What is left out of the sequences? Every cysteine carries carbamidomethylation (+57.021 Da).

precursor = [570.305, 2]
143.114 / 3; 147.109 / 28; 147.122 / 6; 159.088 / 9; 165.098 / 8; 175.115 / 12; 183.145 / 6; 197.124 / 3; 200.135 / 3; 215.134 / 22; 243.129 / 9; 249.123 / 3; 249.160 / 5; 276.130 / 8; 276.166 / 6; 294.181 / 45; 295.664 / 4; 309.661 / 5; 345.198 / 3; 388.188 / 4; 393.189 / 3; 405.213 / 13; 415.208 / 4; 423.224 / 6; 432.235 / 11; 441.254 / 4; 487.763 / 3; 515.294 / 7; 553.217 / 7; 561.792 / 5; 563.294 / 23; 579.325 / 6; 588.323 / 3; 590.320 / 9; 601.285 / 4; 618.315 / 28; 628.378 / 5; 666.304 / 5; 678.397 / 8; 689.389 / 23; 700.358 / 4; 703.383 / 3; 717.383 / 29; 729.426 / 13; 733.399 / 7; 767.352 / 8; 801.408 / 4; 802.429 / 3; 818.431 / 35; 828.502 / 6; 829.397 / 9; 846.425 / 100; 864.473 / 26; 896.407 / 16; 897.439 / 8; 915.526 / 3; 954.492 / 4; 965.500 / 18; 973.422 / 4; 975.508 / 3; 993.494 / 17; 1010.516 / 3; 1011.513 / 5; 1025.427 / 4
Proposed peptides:
- RFQWVEFK, high, 98%
Chemical formula: C56H78N14O12 | Bonds covered: 5 of 7 | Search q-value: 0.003 | Specificity: one end was not made by the enzyme
Fragment matches:
- 294.181: y2
- 309.661: b4(2+)
- 405.213: y3-H2O
- 415.208: b3-NH3
- 423.224: y3
- 432.235: b3
- 561.792: p-NH3(2+)
- 590.320: a4
- 601.285: b4-NH3
- 618.315: b4
- 689.389: a5
- 700.358: b5-NH3
- 717.383: b5
- 818.431: a6
- 829.397: b6-NH3
- 846.425: b6
- 965.500: a7
- 993.494: b7

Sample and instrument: Organism: Arabidopsis thaliana. Experimental condition: strain: Columbia-0; material: germinating seeds; genotype: wild type; extract: total protein, chloroform/methanol precipitation, tryptic digest. Digest: trypsin. Mass spectrometer Q Exactive HF, fragmentation HCD.